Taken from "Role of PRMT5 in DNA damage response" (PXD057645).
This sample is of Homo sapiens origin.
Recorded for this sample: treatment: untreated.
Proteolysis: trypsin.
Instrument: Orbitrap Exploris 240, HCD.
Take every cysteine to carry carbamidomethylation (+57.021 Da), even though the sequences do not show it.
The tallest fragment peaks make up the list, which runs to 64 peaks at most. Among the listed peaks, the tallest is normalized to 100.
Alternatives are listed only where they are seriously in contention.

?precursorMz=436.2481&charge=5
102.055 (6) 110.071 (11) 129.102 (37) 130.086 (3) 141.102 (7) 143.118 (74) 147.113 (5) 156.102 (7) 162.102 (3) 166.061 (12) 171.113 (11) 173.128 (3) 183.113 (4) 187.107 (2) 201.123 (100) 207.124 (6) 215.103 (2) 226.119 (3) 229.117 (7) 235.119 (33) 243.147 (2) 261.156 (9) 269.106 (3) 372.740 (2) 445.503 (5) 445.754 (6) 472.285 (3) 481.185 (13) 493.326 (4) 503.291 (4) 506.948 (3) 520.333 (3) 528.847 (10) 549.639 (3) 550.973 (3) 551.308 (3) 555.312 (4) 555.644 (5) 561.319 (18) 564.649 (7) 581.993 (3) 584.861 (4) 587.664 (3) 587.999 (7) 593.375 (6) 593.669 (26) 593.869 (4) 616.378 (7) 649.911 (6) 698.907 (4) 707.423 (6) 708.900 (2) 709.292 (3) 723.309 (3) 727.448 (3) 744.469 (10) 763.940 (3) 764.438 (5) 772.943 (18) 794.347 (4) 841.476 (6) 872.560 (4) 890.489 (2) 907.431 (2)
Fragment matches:
| m/z | ion |
|---|---|
| 147.11 | y1 |
| 261.16 | y2 |
| 503.29 | y4 |
| 616.38 | y5 |
| 744.47 | y6 |
| 372.74 | y6(2+) |
| 872.56 | y7 |
| 493.33 | y8(2+) |
| 528.85 | y9(2+) |
| 593.38 | y10(2+) |
| 649.91 | y11(2+) |
| 707.42 | y12(2+) |
| 772.94 | y13(2+) |
| 841.48 | y14(2+) |
| 561.32 | y14(3+) |
| 593.67 | y15(3+) |
| 171.11 | b2 |
| 129.10 | y1-18 |
| 130.09 | y1-17 |
| 243.15 | y2-18 |
| 727.45 | y6-17 |
| 520.33 | y9-17(2+) |
| 584.86 | y10-17(2+) |
| 698.91 | y12-17(2+) |
| 763.94 | y13-18(2+) |
| 764.44 | y13-17(2+) |
| 143.12 | a2 |
| 187.11 | int VD-28 |
| 201.12 | int DI-28 |
| 207.12 | int PH-28 |
| 215.10 | int VD |
| 229.12 | int DI |
| 235.12 | int PH |
| 269.11 | int HM |
| 481.19 | int PHMD |
| 723.31 | int PHMDIE |
| 102.06 | Imm-E |
| 110.07 | Imm-H |
Best match: AVDIPHMDIEALKKLNKNK
ID confidence: confident
Modifications: none
Elemental formula: C96H165N27O28S
Calculated mass: 2176.2038 Da
Mass error: +0.1 ppm
Share of listed intensity explained: 81%
Protein: Large ribosomal subunit protein uL1 (RPL10A, P62906)
Protein positions: 79-97
Neutral mass: 2176.204 Da
Residues the ladder does not order: A1-V2, D3-I4, N16-K17